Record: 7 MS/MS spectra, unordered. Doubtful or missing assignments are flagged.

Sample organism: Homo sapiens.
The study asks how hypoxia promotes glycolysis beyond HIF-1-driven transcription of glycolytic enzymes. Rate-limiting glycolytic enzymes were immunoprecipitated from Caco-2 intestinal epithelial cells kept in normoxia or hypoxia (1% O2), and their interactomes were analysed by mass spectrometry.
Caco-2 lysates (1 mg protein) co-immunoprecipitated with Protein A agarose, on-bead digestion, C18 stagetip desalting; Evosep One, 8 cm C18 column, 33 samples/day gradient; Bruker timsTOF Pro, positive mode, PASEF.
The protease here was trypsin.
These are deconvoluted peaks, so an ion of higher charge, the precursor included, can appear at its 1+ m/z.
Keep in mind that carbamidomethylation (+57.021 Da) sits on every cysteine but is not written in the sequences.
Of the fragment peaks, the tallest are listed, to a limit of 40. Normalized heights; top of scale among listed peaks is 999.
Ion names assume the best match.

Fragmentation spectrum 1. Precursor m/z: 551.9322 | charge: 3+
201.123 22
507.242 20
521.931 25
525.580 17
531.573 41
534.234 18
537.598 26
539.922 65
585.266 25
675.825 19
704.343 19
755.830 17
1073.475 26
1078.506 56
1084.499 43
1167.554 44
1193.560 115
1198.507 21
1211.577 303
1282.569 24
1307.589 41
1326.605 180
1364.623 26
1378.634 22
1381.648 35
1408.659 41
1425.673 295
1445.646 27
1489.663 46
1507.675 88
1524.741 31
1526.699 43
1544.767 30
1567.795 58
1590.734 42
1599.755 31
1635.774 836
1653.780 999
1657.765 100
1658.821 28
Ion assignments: -
Best candidate: no peptide assigned
Precursor neutral mass: 1652.775 Da

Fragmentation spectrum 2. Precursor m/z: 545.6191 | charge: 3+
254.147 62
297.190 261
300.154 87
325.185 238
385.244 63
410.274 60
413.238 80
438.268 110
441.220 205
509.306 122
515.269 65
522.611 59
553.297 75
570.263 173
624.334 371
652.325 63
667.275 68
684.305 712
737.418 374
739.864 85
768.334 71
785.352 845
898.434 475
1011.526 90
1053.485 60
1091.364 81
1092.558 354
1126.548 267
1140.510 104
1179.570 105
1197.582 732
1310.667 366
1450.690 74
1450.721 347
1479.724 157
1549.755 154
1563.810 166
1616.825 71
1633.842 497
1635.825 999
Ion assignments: b3 at 254.147; a4 at 297.190; IAD internal at 300.154; b4 at 325.185; a5 at 410.274; IADL internal at 413.238; b5 at 438.268; y3 at 441.220; b6 at 509.306; y4 at 570.263; b7 at 624.334; y5-NH3 at 667.275; y5 at 684.305; b8 at 737.418; y6-NH3 at 768.334; y6 at 785.352; y7 at 898.434; y8 at 1011.526; y9 at 1126.548; y10-H2O at 1179.570; y10 at 1197.582; y11 at 1310.667; y13 at 1450.721; y14 at 1563.810
Best candidate: ALS[-18.0106]AIADLLTNEHER [fairly confident]
PTMs: dehydration on S3
Precursor error: -4.2 ppm
Matched intensity: 68%
Precursor neutral mass: 1633.835 Da

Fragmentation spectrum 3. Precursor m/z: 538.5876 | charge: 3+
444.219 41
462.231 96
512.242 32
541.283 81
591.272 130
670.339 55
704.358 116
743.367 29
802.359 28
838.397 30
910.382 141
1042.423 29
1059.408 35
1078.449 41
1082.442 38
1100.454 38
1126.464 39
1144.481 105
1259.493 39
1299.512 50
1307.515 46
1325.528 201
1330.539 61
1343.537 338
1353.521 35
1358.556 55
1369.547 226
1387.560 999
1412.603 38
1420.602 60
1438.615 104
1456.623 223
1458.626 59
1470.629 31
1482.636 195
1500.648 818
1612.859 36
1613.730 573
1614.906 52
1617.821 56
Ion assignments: y4-H2O at 444.219; y4 at 462.231; y5 at 591.272; y6 at 704.358; b9 at 910.382; y10-H2O at 1126.464; y10 at 1144.481; y11 at 1259.493; y12 at 1330.539; y13-H2O at 1369.547; y13 at 1387.560; y14-H2O at 1482.636; y14 at 1500.648; precursor at 1613.730
Best candidate: ILGADTSVDLEETGR and a potassium ion in place of a proton (+37.956 Da), position not fixed by the fragments [fairly confident]
Precursor neutral mass: 1612.741 Da

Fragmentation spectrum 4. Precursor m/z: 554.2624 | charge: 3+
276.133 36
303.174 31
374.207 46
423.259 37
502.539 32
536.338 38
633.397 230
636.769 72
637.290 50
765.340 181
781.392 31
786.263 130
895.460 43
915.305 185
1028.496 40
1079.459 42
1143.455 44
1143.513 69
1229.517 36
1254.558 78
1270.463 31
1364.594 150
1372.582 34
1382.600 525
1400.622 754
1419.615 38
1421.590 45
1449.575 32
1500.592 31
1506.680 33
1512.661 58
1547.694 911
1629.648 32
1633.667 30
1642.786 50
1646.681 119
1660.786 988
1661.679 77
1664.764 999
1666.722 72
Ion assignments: FQ internal at 276.133; PLY internal at 374.207; y3 at 423.259; y4 at 536.338; y5 at 633.397; y12-H2O^2+ at 765.340; b6 at 786.263; b7 at 915.305; y8 at 1028.496; y9 at 1143.513; y10-H2O at 1254.558; y11-H2O at 1382.600; y11 at 1400.622; y12 at 1547.694; precursor at 1660.786
Best candidate: LFQEDDEIPLYLK, carrying a calcium ion in place of two protons (+37.947 Da) at an undetermined site [fairly confident]
Precursor neutral mass: 1659.765 Da

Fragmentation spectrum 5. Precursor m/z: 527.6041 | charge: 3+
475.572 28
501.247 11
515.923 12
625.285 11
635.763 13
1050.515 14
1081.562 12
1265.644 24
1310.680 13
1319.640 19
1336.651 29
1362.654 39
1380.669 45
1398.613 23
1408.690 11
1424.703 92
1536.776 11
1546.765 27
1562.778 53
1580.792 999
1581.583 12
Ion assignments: -
Best candidate: no confident match
Precursor neutral mass: 1579.790 Da

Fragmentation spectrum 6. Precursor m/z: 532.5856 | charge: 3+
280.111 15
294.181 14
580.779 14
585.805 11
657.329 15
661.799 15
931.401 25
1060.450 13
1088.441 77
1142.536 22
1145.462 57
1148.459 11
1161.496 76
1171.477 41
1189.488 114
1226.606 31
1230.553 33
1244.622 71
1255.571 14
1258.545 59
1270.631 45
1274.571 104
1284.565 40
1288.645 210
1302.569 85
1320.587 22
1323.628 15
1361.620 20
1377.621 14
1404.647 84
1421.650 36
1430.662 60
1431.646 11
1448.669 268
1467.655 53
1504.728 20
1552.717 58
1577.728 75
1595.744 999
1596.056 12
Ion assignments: -
Best candidate: not identified
Precursor neutral mass: 1594.735 Da

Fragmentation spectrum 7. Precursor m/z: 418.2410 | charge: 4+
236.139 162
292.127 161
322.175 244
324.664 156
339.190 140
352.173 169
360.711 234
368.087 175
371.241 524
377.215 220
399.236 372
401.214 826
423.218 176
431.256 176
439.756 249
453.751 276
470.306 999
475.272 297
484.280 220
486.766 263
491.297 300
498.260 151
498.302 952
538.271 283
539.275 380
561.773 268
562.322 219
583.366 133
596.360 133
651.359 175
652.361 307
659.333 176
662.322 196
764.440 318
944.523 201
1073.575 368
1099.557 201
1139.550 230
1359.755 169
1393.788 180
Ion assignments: a3 at 371.241; b3 at 399.236; y3 at 401.214; y7^2+ at 431.256; b8^2+ at 453.751; a4 at 470.306; b4 at 498.302; y4 at 538.271; y5 at 651.359; y6 at 764.440; y8 at 944.523; y9 at 1073.575
Best candidate: LREVVET[-18.0106]PLLHPER [leaning] / LREVVE[-18.0106]TPLLHPER [doubtful]
Same sequence; the site is what is uncertain.
Precursor neutral mass: 1668.935 Da